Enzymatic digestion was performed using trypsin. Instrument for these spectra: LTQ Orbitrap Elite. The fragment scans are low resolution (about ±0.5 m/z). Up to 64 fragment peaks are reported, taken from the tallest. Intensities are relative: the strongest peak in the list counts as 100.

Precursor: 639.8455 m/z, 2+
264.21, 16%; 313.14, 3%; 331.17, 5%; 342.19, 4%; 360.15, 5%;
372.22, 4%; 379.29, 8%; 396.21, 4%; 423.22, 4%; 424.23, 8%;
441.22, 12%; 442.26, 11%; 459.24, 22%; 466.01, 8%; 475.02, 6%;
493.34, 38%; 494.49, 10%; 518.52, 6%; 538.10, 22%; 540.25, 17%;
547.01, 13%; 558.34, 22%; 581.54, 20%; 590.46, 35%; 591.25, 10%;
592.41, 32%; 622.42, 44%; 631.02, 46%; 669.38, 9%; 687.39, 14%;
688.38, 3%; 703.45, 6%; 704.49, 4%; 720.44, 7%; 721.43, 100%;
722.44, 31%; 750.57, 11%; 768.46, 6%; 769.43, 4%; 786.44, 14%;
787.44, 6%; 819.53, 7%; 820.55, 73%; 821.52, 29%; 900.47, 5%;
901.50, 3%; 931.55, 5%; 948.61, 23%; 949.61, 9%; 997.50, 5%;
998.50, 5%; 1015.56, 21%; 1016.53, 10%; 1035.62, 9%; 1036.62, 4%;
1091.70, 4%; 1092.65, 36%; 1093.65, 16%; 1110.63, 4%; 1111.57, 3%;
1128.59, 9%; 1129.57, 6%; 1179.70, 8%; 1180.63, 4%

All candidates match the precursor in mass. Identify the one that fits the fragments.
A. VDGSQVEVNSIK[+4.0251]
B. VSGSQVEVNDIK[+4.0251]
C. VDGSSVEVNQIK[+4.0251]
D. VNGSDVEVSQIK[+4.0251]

Chosen: B (VSGSQVEVNDIK[+4.0251]). Looking at matched b and y ions, we get 5 for A, 22 for B, 5 for C and 5 for D.

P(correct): 99%
Identified fragments: y2 at 264.21 | b4-H2O at 313.14 | b4 at 331.17 | y3 at 379.29 | b5-H2O at 441.22 | b5 at 459.24 | y8++ at 475.02 | y4 at 493.34 | y4 isotope at 494.49 | y9++ at 518.52 | b6-H2O at 540.25 | y10++ at 547.01 | b6 at 558.34 | y11-H2O++ at 581.54 | y11++ at 590.46 | y5 at 592.41 | parent-H2O++ at 631.02 | b7-H2O at 669.38 | b7 at 687.39 | b7 isotope at 688.38 | y6-H2O at 703.45 | y6 at 721.43 | y6 isotope at 722.44 | b8-H2O at 768.46 | b8 at 786.44 | b8 isotope at 787.44 | y7 at 820.55 | y7 isotope at 821.52 | b9 at 900.47 | b9 isotope at 901.50 | y8-NH3 at 931.55 | y8 at 948.61 | y8 isotope at 949.61 | b10-H2O at 997.50 | b10 at 1015.56 | b10 isotope at 1016.53 | y9 at 1035.62 | y9 isotope at 1036.62 | y10 at 1092.65 | y10 isotope at 1093.65 | b11-H2O at 1110.63 | b11 at 1128.59 | b11 isotope at 1129.57 | y11 at 1179.70 | y11 isotope at 1180.63